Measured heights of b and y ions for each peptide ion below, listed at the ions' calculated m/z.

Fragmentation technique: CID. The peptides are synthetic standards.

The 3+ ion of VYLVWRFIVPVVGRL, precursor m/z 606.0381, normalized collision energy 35
173.1159; 1 = y3++
263.1390; 5 = b2
272.1843; 1 = y5++
288.2030; 1 = y2
320.7107; 67 = y6++
345.2245; 6 = y3
370.2449; 1 = y7++
376.2231; 5 = b3
409.2396; 2 = b6++
426.7869; 1 = y8++
444.2929; 18 = y4
475.2915; 5 = b4
482.7738; 5 = b7++
500.3211; 2 = y9++
539.3159; 33 = b8++
543.3613; 11 = y5
578.3717; 10 = y10++
588.8500; 27 = b9++
637.3764; 3 = b10++
640.4141; 100 = y6
661.3708; 2 = b5
671.4113; 12 = y11++
686.9106; 6 = b11++
720.9456; 10 = y12++
736.4448; 8 = b12++
739.4825; 19 = y7
764.9556; 3 = b13++
777.4875; 21 = y13++
817.4719; 7 = b6
843.0061; 8 = b14++
852.5665; 6 = y8
859.0192; 1 = y14++
964.5403; 5 = b7
999.6349; 1 = y9
1077.6244; 14 = b8
1155.7361; 1 = y10
1176.6929; 27 = b9
1273.7456; 1 = b10
1372.8140; 1 = b11

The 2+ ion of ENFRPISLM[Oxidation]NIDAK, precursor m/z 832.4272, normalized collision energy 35
333.1768; 7 = y3
391.1612; 2 = b3
410.7153; 1 = y7++
446.2609; 1 = y4
454.2313; 2 = y8++
479.2613; 2 = b8++
510.7733; 2 = y9++
547.2623; 25 = b4
552.7789; 3 = b9++
559.2997; 3 = y10++
560.3038; 9 = y5
609.8004; 5 = b10++
637.3503; 9 = y11++
644.3151; 3 = b5
666.3425; 14 = b11++
707.3392; 7 = y6
710.8845; 9 = y12++
723.8559; 8 = b12++
757.3992; 27 = b6
759.3745; 14 = b13++
767.9059; 42 = y13++
820.4233; 4 = y7
844.4312; 5 = b7
907.4553; 13 = y8
957.5153; 16 = b8
1020.5394; 1 = y9
1104.5507; 14 = b9
1117.5922; 24 = y10
1218.5936; 12 = b10
1273.6932; 1 = y11
1331.6776; 22 = b11
1420.7617; 1 = y12
1446.7046; 100 = b12
1517.7417; 23 = b13
1534.8046; 3 = y13

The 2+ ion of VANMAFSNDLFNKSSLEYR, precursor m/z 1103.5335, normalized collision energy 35
338.1823; 30 = y2
416.1962; 7 = b4
467.2249; 19 = y3
487.2333; 14 = b5
572.2933; 1 = y9++
580.3090; 11 = y4
628.8353; 4 = y10++
634.3018; 11 = b6
667.3409; 54 = y5
686.3488; 3 = y11++
721.3338; 6 = b7
726.8506; 3 = b13++
743.3702; 5 = y12++
754.3730; 100 = y6
770.3666; 3 = b14++
835.3767; 6 = b8
860.4205; 47 = y14++
882.4680; 50 = y7
895.9390; 36 = y15++
934.9460; 5 = b17++
950.4036; 25 = b9
996.5109; 84 = y8
1053.9993; 8 = y18++
1063.4877; 21 = b10
1143.5793; 73 = y9
1210.5562; 7 = b11
1256.6633; 99 = y10
1324.5990; 10 = b12
1371.6903; 33 = y11
1452.6940; 4 = b13
1485.7333; 34 = y12
1539.7261; 13 = b14
1572.7653; 83 = y13
1626.7581; 1 = b15
1719.8336; 45 = y14
1739.8422; 8 = b16
1790.8708; 24 = y15
1868.8848; 16 = b17
1921.9113; 1 = y16

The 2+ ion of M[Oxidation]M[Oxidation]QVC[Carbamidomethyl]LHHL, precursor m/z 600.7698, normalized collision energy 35
260.1555; 1 = y4++
269.1608; 30 = y2
295.0781; 20 = b2
340.1709; 2 = y5++
406.2197; 32 = y3
423.1367; 22 = b3
453.7343; 10 = y7++
466.6930; 2 = b7++
519.3038; 30 = y4
522.2051; 46 = b4
535.2224; 79 = b8++
679.3344; 100 = y5
682.2357; 6 = b5
778.4028; 41 = y6
795.3198; 7 = b6
906.4614; 38 = y7
932.3787; 34 = b7
1053.4968; 2 = y8

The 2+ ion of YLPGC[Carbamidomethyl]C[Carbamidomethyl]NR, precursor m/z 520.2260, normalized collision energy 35
175.1190; 1 = y1
277.1547; 7 = b2
289.1619; 1 = y2
305.1152; 1 = y4++
374.2074; 1 = b3
382.1523; 100 = y6++
431.2289; 1 = b4
438.6944; 1 = y7++
449.1925; 1 = y3
591.2595; 1 = b5
609.2232; 1 = y4
666.2446; 1 = y5
751.2902; 1 = b6
763.2974; 22 = y6
865.3331; 1 = b7
876.3815; 1 = y7

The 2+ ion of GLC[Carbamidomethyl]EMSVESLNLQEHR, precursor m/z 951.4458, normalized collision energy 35
312.1779; 16 = y2
331.1435; 3 = b3
441.2205; 9 = y3
460.1860; 3 = b4
563.2860; 4 = y9++
569.2791; 20 = y4
591.2265; 4 = b5
612.8202; 5 = y10++
656.3362; 4 = y11++
678.2585; 9 = b6
682.3631; 23 = y5
721.8564; 8 = y12++
777.3270; 9 = b7
786.3777; 12 = y13++
796.4060; 63 = y6
864.3900; 2 = b15++
866.3931; 31 = y14++
906.3696; 14 = b8
909.4901; 37 = y7
922.9351; 42 = y15++
993.4016; 3 = b9
996.5221; 82 = y8
1106.4857; 5 = b10
1125.5647; 100 = y9
1220.5286; 2 = b11
1224.6332; 52 = y10
1311.6652; 50 = y11
1333.6127; 10 = b12
1442.7057; 10 = y12
1461.6713; 5 = b13
1571.7483; 4 = y13
1590.7139; 4 = b14
1727.7727; 11 = b15
1731.7789; 2 = y14

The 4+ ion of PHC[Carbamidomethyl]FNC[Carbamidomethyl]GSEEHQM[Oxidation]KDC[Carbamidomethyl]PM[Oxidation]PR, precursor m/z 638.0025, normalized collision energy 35
198.0784; 1 = b3++
210.1072; 1 = y3++
235.1190; 31 = b2
258.6336; 3 = y4++
272.1717; 4 = y2
307.1423; 1 = y7+++
328.6341; 6 = b5++
338.6489; 1 = y5++
356.1541; 1 = y8+++
395.1496; 7 = b3
396.1624; 2 = y6++
398.8403; 1 = y9+++
408.6494; 4 = b6++
419.2071; 2 = y3
437.1602; 3 = b7++
444.5266; 9 = y10+++
452.5013; 6 = b11+++
460.2099; 4 = y7++
480.6762; 3 = b8++
487.5408; 2 = y11+++
495.1874; 1 = b12+++
516.2599; 16 = y4
542.2180; 9 = b4
545.1974; 4 = b9++
559.5657; 6 = y13+++
578.5729; 7 = y14+++
586.8976; 3 = b14+++
597.7568; 21 = y9++
609.7188; 16 = b10++
625.2399; 22 = b15+++
631.9164; 7 = y15+++
656.2609; 5 = b5
666.2863; 12 = y10++
676.2905; 9 = y5
678.2482; 8 = b11++
678.5834; 8 = b16+++
710.9343; 1 = b17+++
718.9535; 22 = y17+++
730.8076; 13 = y11++
742.2775; 4 = b12++
759.9462; 1 = b18+++
772.2971; 100 = y18+++
791.3174; 6 = y6
792.2971; 2 = b19+++
795.3289; 13 = y12++
815.7952; 4 = b13++
816.2916; 6 = b6
817.9834; 9 = y19+++
838.8449; 14 = y13++
867.3557; 21 = y14++
873.3130; 4 = b7
879.8427; 4 = b14++
919.4124; 1 = y7
937.3561; 1 = b15++
947.3710; 7 = y15++
960.3451; 1 = b8
1004.3925; 10 = y16++
1065.8978; 1 = b17++
1066.4479; 1 = y8
1077.9266; 1 = y17++
1089.3877; 3 = b9
1157.9420; 1 = y18++
1194.5065; 1 = y9
1218.4303; 1 = b10
1331.5653; 1 = y10
1355.4891; 1 = b11